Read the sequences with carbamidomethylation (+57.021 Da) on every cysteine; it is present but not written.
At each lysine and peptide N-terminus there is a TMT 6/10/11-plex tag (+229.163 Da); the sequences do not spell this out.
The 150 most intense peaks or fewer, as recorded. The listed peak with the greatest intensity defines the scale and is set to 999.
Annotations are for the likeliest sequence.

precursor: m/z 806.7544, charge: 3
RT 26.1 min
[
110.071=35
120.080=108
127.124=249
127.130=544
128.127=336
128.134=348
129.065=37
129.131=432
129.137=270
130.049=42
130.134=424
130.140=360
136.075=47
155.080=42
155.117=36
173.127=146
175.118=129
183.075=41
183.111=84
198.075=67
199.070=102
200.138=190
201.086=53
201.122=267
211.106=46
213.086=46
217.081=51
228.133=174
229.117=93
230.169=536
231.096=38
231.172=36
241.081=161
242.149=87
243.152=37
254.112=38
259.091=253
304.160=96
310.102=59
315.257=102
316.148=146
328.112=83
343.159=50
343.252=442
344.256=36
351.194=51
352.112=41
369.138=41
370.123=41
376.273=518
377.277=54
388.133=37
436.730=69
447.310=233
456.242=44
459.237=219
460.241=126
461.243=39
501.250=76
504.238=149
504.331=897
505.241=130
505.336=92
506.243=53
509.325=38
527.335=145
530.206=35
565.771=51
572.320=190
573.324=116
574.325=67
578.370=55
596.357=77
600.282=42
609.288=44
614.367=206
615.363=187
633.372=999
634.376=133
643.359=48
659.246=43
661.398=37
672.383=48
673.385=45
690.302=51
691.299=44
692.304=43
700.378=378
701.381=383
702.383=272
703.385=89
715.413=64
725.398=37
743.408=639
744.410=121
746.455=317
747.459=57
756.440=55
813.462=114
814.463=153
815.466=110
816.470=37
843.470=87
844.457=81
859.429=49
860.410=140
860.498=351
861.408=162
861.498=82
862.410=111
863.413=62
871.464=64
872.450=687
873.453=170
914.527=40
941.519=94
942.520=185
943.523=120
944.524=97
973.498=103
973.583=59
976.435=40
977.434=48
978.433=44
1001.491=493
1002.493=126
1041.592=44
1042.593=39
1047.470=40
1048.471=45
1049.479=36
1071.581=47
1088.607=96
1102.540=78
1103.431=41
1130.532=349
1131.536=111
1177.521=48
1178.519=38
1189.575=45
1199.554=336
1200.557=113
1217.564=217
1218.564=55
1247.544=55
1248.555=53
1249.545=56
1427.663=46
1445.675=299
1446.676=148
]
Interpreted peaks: 376.27 y(1), 447.31 y(2), 504.33 y(3), 633.37 y(4), 746.46 y(5), 860.50 y(6), 973.58 y(7), 1088.61 y(8), 343.25 b(1), 527.34 b(3), 614.37 b(4), 743.41 b(5), 872.45 b(6), 1001.49 b(7), 1130.53 b(8), 1217.56 b(9), 1445.68 b(11), 615.36 y(4)-H2O, 843.47 y(6)-NH3, 1071.58 y(8)-NH3, 700.38 y(11)-H2O^2+, 509.33 b(3)-H2O, 596.36 b(4)-H2O, 725.40 b(5)-H2O, 1199.55 b(9)-H2O, 1427.66 b(11)-H2O, 315.26 a(1), 715.41 a(5), 844.46 a(6), 973.50 a(7), 1102.54 a(8), 1189.58 a(9), 129.07 int. GA, 173.13 int. SL-CO, 183.11 int. SL-H2O, 199.07 int. SE-H2O, 200.14 int. IN-CO, 201.12 int. SL, 217.08 int. SE, 228.13 int. IN, 229.12 int. LD, 231.10 int. EE-CO, 241.08 int. EE-H2O, 259.09 int. EE, 316.15 int. SLD, 343.16 int. DIN, 370.12 int. EEE-H2O, 388.13 int. EEE, 456.24 int. LDIN, 530.21 int. PSSEE, 659.25 int. PSSEEE, 230.17 whole tag, 127.12 reporter ion, 127.13 reporter ion, 128.13 reporter ion, 128.13 reporter ion, 129.13 reporter ion, 129.14 reporter ion, 130.13 reporter ion, 130.14 reporter ion, 231.17 whole tag iso1, 344.26 b(1) iso1, 377.28 y(1) iso1, 505.34 y(3) iso1, 634.38 y(4) iso1, 744.41 b(5) iso1, 747.46 y(5) iso1, 861.50 y(6) iso1, 873.45 b(6) iso1, 1002.49 b(7) iso1, 1131.54 b(8) iso1, 1200.56 b(9)-H2O iso1, 1218.56 b(9) iso1, 1446.68 b(11) iso1
Rank 1: LPSSEEEESLDINIEGAK (very strong)
PTMs: only the fixed ones
Formula: C98[13C]8H174N22[15N]2O39
Mass error: -6.8 ppm
Bond coverage: 16 of 17
Neutral mass: 2417.241 Da
Order not shown by the fragments: P2-S3

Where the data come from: For digestion, trypsin was used. Which fragmentation method? HCD.